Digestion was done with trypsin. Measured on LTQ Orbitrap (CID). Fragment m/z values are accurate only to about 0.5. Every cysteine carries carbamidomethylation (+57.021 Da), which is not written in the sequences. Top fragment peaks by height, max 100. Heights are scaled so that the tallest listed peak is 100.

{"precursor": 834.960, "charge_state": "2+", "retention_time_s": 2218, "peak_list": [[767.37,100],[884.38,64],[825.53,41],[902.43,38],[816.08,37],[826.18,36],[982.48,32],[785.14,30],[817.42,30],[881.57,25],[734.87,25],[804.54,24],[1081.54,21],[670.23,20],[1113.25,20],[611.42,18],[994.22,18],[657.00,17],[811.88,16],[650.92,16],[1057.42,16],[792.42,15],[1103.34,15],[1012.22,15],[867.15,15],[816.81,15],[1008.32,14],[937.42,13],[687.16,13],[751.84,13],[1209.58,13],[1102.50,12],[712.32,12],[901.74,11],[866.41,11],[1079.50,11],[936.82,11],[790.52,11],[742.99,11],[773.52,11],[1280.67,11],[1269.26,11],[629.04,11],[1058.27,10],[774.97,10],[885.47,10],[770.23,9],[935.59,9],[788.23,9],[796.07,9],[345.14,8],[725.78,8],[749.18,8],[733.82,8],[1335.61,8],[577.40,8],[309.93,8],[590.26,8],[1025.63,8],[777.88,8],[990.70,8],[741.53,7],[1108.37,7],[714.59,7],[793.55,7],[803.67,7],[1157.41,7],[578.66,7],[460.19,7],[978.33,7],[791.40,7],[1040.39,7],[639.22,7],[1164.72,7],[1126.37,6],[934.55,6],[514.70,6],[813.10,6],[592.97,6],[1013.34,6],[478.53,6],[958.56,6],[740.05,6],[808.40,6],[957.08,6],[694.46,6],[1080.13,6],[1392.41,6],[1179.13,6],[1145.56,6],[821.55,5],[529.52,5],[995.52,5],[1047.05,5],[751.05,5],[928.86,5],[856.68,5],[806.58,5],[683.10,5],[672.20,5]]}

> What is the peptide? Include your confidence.
QLFAQVTNPPIDGIR - almost certain

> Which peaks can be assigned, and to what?
y3+	345.14
b6-NH3+ or y6+	670.23
y7+	767.37
precursor-H2O++	825.53
y8+	881.57
b8-H2O+	884.38
b8-H2O+ iso1	885.47
b8+	902.43
y9+	982.48
b10-NH3+	1079.50
y10+	1081.54
y11+ or b11+	1209.58
y12+	1280.67

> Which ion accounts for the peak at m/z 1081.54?
You are looking at y10+ at m/z 1081.54, which corresponds to the last 10 residues (VTNPPIDGIR), charge 1+.

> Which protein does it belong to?
Glutamate synthase (NADH) large subunit (C8U37_10539, A0A2T5IMV9), residues 522 to 536.